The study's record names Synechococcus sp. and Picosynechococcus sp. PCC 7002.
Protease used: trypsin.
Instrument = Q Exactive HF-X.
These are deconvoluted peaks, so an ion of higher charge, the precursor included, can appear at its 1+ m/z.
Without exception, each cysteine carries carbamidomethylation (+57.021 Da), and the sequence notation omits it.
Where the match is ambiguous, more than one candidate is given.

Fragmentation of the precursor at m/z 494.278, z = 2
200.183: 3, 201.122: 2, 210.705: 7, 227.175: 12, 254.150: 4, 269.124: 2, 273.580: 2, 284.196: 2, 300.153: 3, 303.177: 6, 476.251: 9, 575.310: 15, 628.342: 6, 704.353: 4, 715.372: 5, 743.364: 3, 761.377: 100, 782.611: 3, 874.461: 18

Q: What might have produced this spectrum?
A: IIGEVTAER
Certainty: 0.99
Runners-up: n/a

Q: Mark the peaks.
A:
476.251: y4
575.310: y5
704.353: y6
761.377: y7
874.461: y8
227.175: b2
284.196: b3
743.364: y7-H2O
201.122: int(VT)
300.153: int(IGE)